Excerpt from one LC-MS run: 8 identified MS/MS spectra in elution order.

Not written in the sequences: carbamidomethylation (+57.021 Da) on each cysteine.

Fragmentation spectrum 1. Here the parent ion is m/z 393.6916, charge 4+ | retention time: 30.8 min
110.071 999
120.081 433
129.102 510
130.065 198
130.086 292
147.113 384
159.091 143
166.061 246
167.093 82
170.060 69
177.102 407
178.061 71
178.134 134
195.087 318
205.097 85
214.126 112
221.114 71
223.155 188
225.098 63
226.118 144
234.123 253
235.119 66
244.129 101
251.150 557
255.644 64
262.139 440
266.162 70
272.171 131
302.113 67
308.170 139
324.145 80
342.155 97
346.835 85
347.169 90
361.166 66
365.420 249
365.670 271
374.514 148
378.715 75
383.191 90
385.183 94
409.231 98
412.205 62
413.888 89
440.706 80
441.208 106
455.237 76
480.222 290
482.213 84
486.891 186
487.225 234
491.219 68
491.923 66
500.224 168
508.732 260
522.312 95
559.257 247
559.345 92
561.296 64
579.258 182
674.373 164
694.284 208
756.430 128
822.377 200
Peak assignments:
m/z 147.113: y1
m/z 262.139: y2
m/z 579.258: y4
m/z 694.284: y5
m/z 822.377: y6
m/z 480.222: y7 2+
m/z 508.732: y8 2+
m/z 559.257: y9 2+
m/z 441.208: y11 3+
m/z 486.891: y12 3+
m/z 365.420: y12 4+
m/z 251.150: b2
m/z 308.170: b3
m/z 455.237: b4
m/z 129.102: y1-H2O
m/z 130.086: y1-NH3
m/z 244.129: y2-H2O
m/z 500.224: y8-NH3 2+
m/z 223.155: a2
m/z 167.093: int HG-CO
m/z 177.102: int GF-CO
m/z 195.087: int HG
m/z 205.097: int GF
m/z 266.162: int HK
m/z 302.113: int DW
m/z 342.155: int HGF
m/z 110.071: immonium H
m/z 120.081: immonium F
m/z 159.091: immonium W
m/z 365.670: y12 4+ iso1
m/z 487.225: y12 3+ iso1
Candidate: LHGFTGHKDWMDK, probability 0.99
Calculated monoisotopic mass: 1570.7351 Da; Precursor error: +1.4 ppm; Backbone bonds with an ion: 11 of 12; Protein: Spermatogenesis-associated protein 20 (SPATA20, Q8TB22); Precursor neutral mass: 1570.737 Da; Residues the ladder does not order: W10-M11

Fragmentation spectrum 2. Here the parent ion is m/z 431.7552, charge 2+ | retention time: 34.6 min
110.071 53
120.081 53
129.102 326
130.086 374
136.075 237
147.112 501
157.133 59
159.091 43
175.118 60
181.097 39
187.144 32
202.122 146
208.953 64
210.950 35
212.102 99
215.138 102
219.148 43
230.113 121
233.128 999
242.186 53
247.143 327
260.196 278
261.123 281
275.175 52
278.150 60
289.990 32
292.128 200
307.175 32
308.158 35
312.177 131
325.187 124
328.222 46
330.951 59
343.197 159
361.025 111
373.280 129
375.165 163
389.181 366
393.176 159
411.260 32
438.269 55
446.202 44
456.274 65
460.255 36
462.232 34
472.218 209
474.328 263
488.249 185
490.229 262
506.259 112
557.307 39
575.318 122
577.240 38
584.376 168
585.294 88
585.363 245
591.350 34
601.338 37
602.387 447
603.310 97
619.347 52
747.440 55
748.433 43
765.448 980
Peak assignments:
m/z 147.112: y1
m/z 260.196: y2
m/z 373.280: y3
m/z 474.328: y4
m/z 602.387: y5
m/z 765.448: y6
m/z 261.123: b2
m/z 389.181: b3
m/z 490.229: b4
m/z 603.310: b5
m/z 129.102: y1-H2O
m/z 130.086: y1-NH3
m/z 242.186: y2-H2O
m/z 584.376: y5-H2O
m/z 585.363: y5-NH3
m/z 747.440: y6-H2O
m/z 472.218: b4-H2O
m/z 233.128: a2
m/z 462.232: a4
m/z 575.318: a5
m/z 187.144: int TL-CO
m/z 212.102: int QT-H2O
m/z 215.138: int TL
m/z 230.113: int QT
m/z 292.128: int YQ
m/z 325.187: int QTL-H2O
m/z 328.222: int TLI
m/z 343.197: int QTL
m/z 375.165: int YQT-H2O
m/z 393.176: int YQT
m/z 506.259: int YQTL
m/z 136.075: immonium Y
Candidate: PYQTLIK, probability 0.99
Calculated monoisotopic mass: 861.4960 Da; Precursor error: -0.2 ppm; Backbone bonds with an ion: 6 of 6; Protein: Lysozyme g-like protein 2 (LYG2, Q86SG7); Precursor neutral mass: 861.496 Da; Residues the ladder does not order: none

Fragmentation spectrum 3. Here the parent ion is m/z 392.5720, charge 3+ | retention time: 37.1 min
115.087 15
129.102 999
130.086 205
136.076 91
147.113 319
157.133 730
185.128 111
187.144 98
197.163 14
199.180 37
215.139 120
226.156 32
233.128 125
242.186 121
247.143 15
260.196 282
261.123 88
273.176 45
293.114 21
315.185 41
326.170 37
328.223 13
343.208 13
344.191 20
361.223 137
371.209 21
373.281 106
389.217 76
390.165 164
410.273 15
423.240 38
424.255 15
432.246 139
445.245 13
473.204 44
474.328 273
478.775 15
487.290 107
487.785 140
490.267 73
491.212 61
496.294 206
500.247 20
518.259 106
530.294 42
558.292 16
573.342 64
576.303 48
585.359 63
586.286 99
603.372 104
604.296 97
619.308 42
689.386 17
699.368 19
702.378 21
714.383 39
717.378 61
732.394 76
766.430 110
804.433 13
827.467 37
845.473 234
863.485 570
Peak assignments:
m/z 147.113: y1
m/z 260.196: y2
m/z 373.281: y3
m/z 187.144: y3 2+
m/z 474.328: y4
m/z 603.372: y5
m/z 766.430: y6
m/z 863.485: y7
m/z 432.246: y7 2+
m/z 496.294: y8 2+
m/z 185.128: b2
m/z 410.273: b4
m/z 573.342: b5
m/z 702.378: b6
m/z 129.102: y1-H2O
m/z 130.086: y1-NH3
m/z 242.186: y2-H2O
m/z 585.359: y5-H2O
m/z 845.473: y7-H2O
m/z 423.240: y7-H2O 2+
m/z 487.290: y8-H2O 2+
m/z 487.785: y8-NH3 2+
m/z 157.133: a2
m/z 215.139: int TL
m/z 226.156: int KP
m/z 233.128: int PY-CO
m/z 261.123: int PY
m/z 293.114: int YQ(deam)
m/z 328.223: int TLI
m/z 389.217: int KPY
m/z 390.165: int PYQ(deam)
m/z 491.212: int PYQ(deam)T
m/z 518.259: int KPYQ(deam)
m/z 604.296: int PYQ(deam)TL
m/z 717.378: int PYQ(deam)TLI
m/z 136.076: immonium Y
Candidate: AIKPYQ(deam)TLIK, probability 0.99
Calculated monoisotopic mass: 1174.6962 Da; Precursor error: -1.7 ppm; Backbone bonds with an ion: 8 of 9; Protein: Lysozyme g-like protein 2 (LYG2, Q86SG7); Precursor neutral mass: 1174.694 Da; Residues the ladder does not order: A1-I2

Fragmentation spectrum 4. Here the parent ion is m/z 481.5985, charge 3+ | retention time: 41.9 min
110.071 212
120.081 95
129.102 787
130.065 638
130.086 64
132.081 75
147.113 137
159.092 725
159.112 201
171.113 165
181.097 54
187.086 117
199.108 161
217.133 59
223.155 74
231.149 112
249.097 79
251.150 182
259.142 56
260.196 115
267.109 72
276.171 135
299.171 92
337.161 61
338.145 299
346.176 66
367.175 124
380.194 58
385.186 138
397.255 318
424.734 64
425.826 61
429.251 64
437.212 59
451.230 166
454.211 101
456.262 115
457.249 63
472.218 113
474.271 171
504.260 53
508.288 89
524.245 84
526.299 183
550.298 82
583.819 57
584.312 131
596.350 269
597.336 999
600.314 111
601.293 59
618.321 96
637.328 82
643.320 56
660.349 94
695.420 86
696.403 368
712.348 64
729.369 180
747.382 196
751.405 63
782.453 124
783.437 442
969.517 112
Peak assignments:
m/z 147.113: y1
m/z 260.196: y2
m/z 397.255: y3
m/z 526.299: y4
m/z 597.336: y5
m/z 299.171: y5 2+
m/z 696.403: y6
m/z 783.437: y7
m/z 969.517: y8
m/z 584.312: y10 2+
m/z 276.171: b2
m/z 474.271: b4
m/z 660.349: b5
m/z 747.382: b6
m/z 129.102: y1-H2O
m/z 130.086: y1-NH3
m/z 508.288: y4-H2O
m/z 259.142: b2-NH3
m/z 456.262: b4-H2O
m/z 457.249: b4-NH3
m/z 643.320: b5-NH3
m/z 729.369: b6-H2O
m/z 171.113: int VA
m/z 181.097: int PT-H2O
m/z 199.108: int PT
m/z 223.155: int HL-CO
m/z 251.150: int HL
m/z 267.109: int Q(deam)H
m/z 338.145: int AQ(deam)H
m/z 346.176: int FPT
m/z 367.175: int PTW-H2O
m/z 380.194: int Q(deam)HL
m/z 385.186: int PTW
m/z 437.212: int VAQ(deam)H
m/z 451.230: int AQ(deam)HL
m/z 472.218: int PTWS
m/z 110.071: immonium H
m/z 120.081: immonium F
m/z 159.092: immonium W
Candidate: KFPTWSVAQ(deam)HLK, probability 0.99
Calculated monoisotopic mass: 1441.7718 Da; Precursor error: +1.3 ppm; Backbone bonds with an ion: 9 of 11; Protein: Lysozyme g-like protein 2 (LYG2, Q86SG7); Precursor neutral mass: 1441.774 Da; Residues the ladder does not order: K1-F2, P3-T4

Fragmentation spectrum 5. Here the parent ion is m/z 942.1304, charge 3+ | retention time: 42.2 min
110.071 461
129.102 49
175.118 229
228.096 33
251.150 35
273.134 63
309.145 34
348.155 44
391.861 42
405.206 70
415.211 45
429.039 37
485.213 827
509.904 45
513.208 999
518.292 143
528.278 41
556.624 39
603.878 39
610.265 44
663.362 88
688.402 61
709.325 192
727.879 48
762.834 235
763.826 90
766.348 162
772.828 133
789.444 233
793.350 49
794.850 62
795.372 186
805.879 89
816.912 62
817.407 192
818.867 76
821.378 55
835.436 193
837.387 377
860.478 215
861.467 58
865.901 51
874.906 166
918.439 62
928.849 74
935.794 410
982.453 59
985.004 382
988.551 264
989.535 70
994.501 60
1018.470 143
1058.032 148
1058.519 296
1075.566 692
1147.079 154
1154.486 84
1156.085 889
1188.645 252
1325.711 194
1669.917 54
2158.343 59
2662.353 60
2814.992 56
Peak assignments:
m/z 175.118: y1
m/z 405.206: y3
m/z 518.292: y4
m/z 688.402: y6
m/z 789.444: y7
m/z 860.478: y8
m/z 988.551: y9
m/z 1075.566: y10
m/z 1188.645: y11
m/z 1325.711: y12
m/z 663.362: y12 2+
m/z 727.879: y13 2+
m/z 835.436: y15 2+
m/z 818.867: b14 2+
m/z 1018.470: b18 2+
m/z 513.208: b4-NH3
m/z 610.265: b5-NH3
m/z 709.325: b6-NH3
m/z 766.348: b7-NH3
m/z 837.387: b8-NH3
m/z 251.150: int HL
m/z 110.071: immonium H
Candidate: QTYHPVGAWDSKEHLSQATGILTER, probability 0.90
Calculated monoisotopic mass: 2823.3940 Da; Precursor error: -8.7 ppm; Backbone bonds with an ion: 12 of 24; Protein: Lysozyme g-like protein 2 (LYG2, Q86SG7); Precursor neutral mass: 2823.369 Da; Residues the ladder does not order: Q1-D10, S11-K12, G20-I21, T23-E24

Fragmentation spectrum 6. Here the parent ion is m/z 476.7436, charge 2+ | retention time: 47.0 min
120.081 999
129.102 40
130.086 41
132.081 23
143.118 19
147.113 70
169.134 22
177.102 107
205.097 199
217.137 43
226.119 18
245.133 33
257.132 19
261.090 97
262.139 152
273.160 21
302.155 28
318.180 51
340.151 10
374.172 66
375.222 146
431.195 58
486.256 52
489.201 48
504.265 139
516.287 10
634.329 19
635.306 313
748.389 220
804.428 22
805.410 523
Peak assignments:
m/z 147.113: y1
m/z 262.139: y2
m/z 375.222: y3
m/z 504.265: y4
m/z 635.306: y5
m/z 748.389: y6
m/z 805.410: y7
m/z 205.097: b2
m/z 318.180: b3
m/z 129.102: y1-H2O
m/z 130.086: y1-NH3
m/z 486.256: y4-H2O
m/z 177.102: a2
m/z 217.137: int LM-CO
m/z 245.133: int LM
m/z 261.090: int MQ(deam)
m/z 302.155: int GLM
m/z 374.172: int LMQ(deam)
m/z 431.195: int GLMQ(deam)
m/z 489.201: int MQ(deam)LD
m/z 120.081: immonium F
Candidate: FGLMQ(deam)LDK, probability 0.99
Calculated monoisotopic mass: 951.4736 Da; Precursor error: -1.0 ppm; Backbone bonds with an ion: 7 of 7; Protein: Lysozyme g-like protein 2 (LYG2, Q86SG7); Precursor neutral mass: 951.473 Da; Residues the ladder does not order: none

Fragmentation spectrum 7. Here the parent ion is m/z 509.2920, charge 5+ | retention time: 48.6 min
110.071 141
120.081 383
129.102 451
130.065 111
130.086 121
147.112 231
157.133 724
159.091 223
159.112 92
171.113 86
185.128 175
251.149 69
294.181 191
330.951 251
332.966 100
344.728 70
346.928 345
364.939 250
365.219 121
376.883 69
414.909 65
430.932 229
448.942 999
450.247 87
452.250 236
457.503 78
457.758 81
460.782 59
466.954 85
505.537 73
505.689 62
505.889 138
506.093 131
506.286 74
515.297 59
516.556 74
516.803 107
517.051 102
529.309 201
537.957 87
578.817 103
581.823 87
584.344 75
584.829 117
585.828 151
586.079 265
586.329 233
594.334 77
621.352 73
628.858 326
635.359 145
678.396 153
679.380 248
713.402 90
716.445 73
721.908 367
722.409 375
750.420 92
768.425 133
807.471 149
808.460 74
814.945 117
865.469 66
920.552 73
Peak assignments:
m/z 147.112: y1
m/z 294.181: y2
m/z 365.219: y3
m/z 452.250: y4
m/z 679.380: y7
m/z 807.471: y8
m/z 920.552: y9
m/z 460.782: y9 2+
m/z 529.309: y10 2+
m/z 628.858: y12 2+
m/z 678.396: y13 2+
m/z 721.908: y14 2+
m/z 814.945: y15 2+
m/z 865.469: y16 2+
m/z 185.128: b2
m/z 716.445: b6
m/z 594.334: b10 2+
m/z 750.420: b21 3+
m/z 129.102: y1-H2O
m/z 130.086: y1-NH3
m/z 584.829: y11-NH3 2+
m/z 713.402: y14-NH3 2+
m/z 635.359: b11-NH3 2+
m/z 157.133: a2
m/z 505.689: precursor-H2O 5+
m/z 505.889: precursor-NH3 5+
m/z 171.113: int VA
m/z 251.149: int HL
m/z 450.247: int AQHL
m/z 110.071: immonium H
m/z 120.081: immonium F
m/z 159.091: immonium W
m/z 506.093: precursor-NH3 5+ iso1
m/z 722.409: y14 2+ iso1
Candidate: AIQKKFPTWSVAQHLKGGLSAFK, probability 0.99
Calculated monoisotopic mass: 2541.4220 Da; Precursor error: +0.6 ppm; Backbone bonds with an ion: 15 of 22; Protein: Lysozyme g-like protein 2 (LYG2, Q86SG7); Precursor neutral mass: 2541.424 Da; Residues the ladder does not order: A1-I2, Q3-F6, A12-Q13, G17-L19

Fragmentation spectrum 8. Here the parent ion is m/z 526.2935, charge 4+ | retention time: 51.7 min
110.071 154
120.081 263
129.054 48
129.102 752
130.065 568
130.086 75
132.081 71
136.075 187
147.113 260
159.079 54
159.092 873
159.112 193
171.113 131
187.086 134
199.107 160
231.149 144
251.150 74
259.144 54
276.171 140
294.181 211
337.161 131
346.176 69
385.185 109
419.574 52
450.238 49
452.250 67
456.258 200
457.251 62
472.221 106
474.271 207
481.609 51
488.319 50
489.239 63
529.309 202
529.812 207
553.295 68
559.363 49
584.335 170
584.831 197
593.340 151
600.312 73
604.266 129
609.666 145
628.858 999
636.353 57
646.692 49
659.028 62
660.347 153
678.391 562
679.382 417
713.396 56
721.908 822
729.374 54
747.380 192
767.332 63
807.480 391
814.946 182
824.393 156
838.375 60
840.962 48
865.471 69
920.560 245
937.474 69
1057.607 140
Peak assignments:
m/z 147.113: y1
m/z 294.181: y2
m/z 452.250: y4
m/z 679.382: y7
m/z 807.480: y8
m/z 920.560: y9
m/z 1057.607: y10
m/z 529.309: y10 2+
m/z 593.340: y11 2+
m/z 628.858: y12 2+
m/z 419.574: y12 3+
m/z 678.391: y13 2+
m/z 721.908: y14 2+
m/z 481.609: y14 3+
m/z 814.946: y15 2+
m/z 865.471: y16 2+
m/z 609.666: y17 3+
m/z 276.171: b2
m/z 474.271: b4
m/z 660.347: b5
m/z 747.380: b6
m/z 129.102: y1-H2O
m/z 130.086: y1-NH3
m/z 584.335: y11-H2O 2+
m/z 584.831: y11-NH3 2+
m/z 713.396: y14-NH3 2+
m/z 259.144: b2-NH3
m/z 456.258: b4-H2O
m/z 729.374: b6-H2O
m/z 450.238: b8-H2O 2+
m/z 171.113: int VA
m/z 199.107: int PT
m/z 251.150: int HL
m/z 337.161: int AQH
m/z 346.176: int FPT
m/z 385.185: int PTW
m/z 472.221: int PTWS
m/z 110.071: immonium H
m/z 120.081: immonium F
m/z 159.092: immonium W
m/z 529.812: y10 2+ iso1
Candidate: KFPTWSVAQHLKGGLSAFK, probability 0.99
Calculated monoisotopic mass: 2101.1473 Da; Precursor error: -1.1 ppm; Backbone bonds with an ion: 14 of 18; Protein: Lysozyme g-like protein 2 (LYG2, Q86SG7); Precursor neutral mass: 2101.145 Da; Residues the ladder does not order: K1-F2, G13-L15, S16-A17

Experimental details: The sample originates from Homo sapiens. Peptides were generated by digestion with trypsin. Tandem mass spectra were obtained by HCD.